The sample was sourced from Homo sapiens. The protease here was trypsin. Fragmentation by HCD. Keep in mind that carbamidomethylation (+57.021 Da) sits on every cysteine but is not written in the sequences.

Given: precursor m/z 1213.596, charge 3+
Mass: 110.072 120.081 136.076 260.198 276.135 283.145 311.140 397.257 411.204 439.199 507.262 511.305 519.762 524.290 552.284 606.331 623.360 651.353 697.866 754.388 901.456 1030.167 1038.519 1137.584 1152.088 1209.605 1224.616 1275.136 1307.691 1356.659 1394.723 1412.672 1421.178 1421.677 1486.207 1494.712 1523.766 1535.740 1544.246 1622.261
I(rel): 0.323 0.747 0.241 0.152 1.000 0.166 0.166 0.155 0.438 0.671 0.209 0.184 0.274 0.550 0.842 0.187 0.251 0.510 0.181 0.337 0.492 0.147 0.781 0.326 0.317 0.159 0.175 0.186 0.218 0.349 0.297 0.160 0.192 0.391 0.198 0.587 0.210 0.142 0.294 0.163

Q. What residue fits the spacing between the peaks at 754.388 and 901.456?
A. Delta = 147.068; match: phenylalanine (F) (residue mass 147.068).

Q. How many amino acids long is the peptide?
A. 31 residues.

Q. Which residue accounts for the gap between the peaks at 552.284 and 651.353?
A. Observed difference: 99.069. Matching residue: valine (V). Residue mass: 99.068.

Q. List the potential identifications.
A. GAFYLVFEYMDHDLMGLLESGLVHFNENHIK
Confidence in the match: 0.99

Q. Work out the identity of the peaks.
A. 260.198 = y_2; 397.257 = y_3; 511.305 = y_4; 754.388 = y_6; 901.456 = y_7; 1038.519 = y_8; 519.762 = y_8 2+; 1137.584 = y_9; 1307.691 = y_11; 1394.723 = y_12; 697.866 = y_12 2+; 1523.766 = y_13; 1152.088 = y_20 2+; 1209.605 = y_21 2+; 1356.659 = y_23 2+; 1421.178 = y_24 2+; 1494.712 = y_25 2+; 1544.246 = y_26 2+; 276.135 = b_3; 439.199 = b_4; 552.284 = b_5; 651.353 = b_6; 1412.672 = y_24-NH3 2+; 1486.207 = y_25-NH3 2+; 1535.740 = y_26-NH3 2+; 411.204 = a_4; 524.290 = a_5; 623.360 = a_6; 283.145 = FY-CO internal; 311.140 = FY internal; 110.072 = H immonium; 120.081 = F immonium; 136.076 = Y immonium; 1421.677 = y_24 2+ M+1

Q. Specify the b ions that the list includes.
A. b3, b4, b5 and b6.

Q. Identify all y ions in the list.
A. y2, y3, y4, y6, y7, y8, y9, y11, y12, y13, y20, y21, y23, y24, y25 and y26.

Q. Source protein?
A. Cyclin-dependent kinase 13 (CDK13, Q14004), residues 785 to 815.